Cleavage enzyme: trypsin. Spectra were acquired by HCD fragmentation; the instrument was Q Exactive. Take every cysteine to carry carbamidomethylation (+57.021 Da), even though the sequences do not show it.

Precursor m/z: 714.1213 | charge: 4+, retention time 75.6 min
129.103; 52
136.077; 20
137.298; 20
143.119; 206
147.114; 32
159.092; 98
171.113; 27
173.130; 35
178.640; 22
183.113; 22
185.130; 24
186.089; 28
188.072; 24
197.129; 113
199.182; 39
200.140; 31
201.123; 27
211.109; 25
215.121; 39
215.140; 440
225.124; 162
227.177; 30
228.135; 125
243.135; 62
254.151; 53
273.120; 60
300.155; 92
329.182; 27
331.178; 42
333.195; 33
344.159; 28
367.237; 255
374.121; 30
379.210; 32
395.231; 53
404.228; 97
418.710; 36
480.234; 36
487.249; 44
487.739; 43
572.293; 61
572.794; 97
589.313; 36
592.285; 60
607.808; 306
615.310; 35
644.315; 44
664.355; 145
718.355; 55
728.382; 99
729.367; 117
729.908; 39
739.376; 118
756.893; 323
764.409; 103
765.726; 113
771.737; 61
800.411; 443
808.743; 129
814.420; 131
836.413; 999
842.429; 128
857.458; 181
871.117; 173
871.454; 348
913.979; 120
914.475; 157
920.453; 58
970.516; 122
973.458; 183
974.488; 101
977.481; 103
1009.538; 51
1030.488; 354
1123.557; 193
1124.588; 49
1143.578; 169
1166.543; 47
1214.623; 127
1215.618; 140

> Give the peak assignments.
* 404.228 = y4
* 592.285 = y6
* 836.413 = y8
* 418.710 = y8²⁺
* 973.458 = y9
* 1030.488 = y10
* 1143.578 = y11
* 572.293 = y11²⁺
* 1214.623 = y12
* 607.808 = y12²⁺
* 664.355 = y13²⁺
* 756.893 = y16²⁺
* 800.411 = y17²⁺
* 913.979 = y19²⁺
* 970.516 = y20²⁺
* 814.420 = y24³⁺
* 871.117 = y26³⁺
* 243.135 = b2
* 300.155 = b3
* 728.382 = b14²⁺
* 1009.538 = b20²⁺
* 225.124 = b2-H2O
* 395.231 = b4-H2O
* 1123.557 = b10-H2O
* 215.140 = a2
* 143.119 = internal-LG-CO
* 171.113 = internal-LG
* 173.130 = internal-IS-CO
* 183.113 = internal-IS-H2O
* 185.130 = internal-AI
* 186.089 = internal-GGA
* 200.140 = internal-LN-CO
* 201.123 = internal-IS
* 228.135 = internal-LN
* 273.120 = internal-SGGA
* 374.121 = internal-EED
* 379.210 = internal-ALGH
* 871.454 = y26³⁺ M+1
* 914.475 = y19²⁺ M+1
* 1215.618 = y12 M+1

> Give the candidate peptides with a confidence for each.
ELGIEEDKLNISGGAIALGHPFGMTGAR (0.99)

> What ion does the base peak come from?
Identity of m/z 836.413: y8 - the last 8 residues (PFGMTGAR), charge 1+.

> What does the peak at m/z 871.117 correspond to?
The signal at m/z 871.117 corresponds to y26³⁺, namely the last 26 residues (GIEEDKLNISGGAIALGHPFGMTGAR), charge 3+.